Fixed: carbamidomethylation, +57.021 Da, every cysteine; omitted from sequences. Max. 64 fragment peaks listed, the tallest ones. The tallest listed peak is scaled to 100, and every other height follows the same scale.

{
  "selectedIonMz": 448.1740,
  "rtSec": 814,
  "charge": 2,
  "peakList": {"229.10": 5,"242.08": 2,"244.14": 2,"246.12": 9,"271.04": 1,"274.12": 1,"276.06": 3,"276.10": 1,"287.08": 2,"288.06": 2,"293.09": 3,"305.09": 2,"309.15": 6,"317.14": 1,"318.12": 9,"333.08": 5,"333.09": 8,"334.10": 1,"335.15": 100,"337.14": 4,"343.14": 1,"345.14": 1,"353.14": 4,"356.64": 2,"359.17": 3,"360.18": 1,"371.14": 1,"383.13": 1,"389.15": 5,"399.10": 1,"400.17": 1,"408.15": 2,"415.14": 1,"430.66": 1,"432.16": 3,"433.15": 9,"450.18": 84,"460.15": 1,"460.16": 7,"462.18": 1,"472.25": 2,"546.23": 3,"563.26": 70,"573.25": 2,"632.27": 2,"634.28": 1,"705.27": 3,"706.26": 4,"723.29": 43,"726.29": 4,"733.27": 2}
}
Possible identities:
1. GDCIDCR	very strong
Modifications: only the fixed ones
Molecular formula: C32H54N12O14S2
Precursor mass error: +1.2 ppm
Backbone bonds with an ion: 4 of 6
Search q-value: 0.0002
Species: Caulobacter vibrioides
Precursor neutral mass: 894.333 Da
Order not fixed by the main ion series: G1-D2, C6-R7
Peak assignments:
* 335.15 = y2
* 450.18 = y3
* 563.26 = y4
* 723.29 = y5
* 246.12 = CI-CO internal
* 318.12 = y2-NH3
* 433.15 = y3-NH3
* 333.09 = b3
* 389.15 = DCI internal
* 706.26 = y5-NH3
* 353.14 = y5-H2O++
* 432.16 = y3-H2O
* 546.23 = y4-NH3
* 705.27 = y5-H2O
* 305.09 = a3
* 274.12 = CI internal
* 317.14 = y2-H2O

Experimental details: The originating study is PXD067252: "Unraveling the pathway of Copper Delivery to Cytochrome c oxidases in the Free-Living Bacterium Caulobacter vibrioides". Taxonomy: Caulobacter vibrioides NA1000. Sample conditions: strain: NA1000; material: whole cells. Digestion was done with trypsin. Which instrument? timsTOF Pro.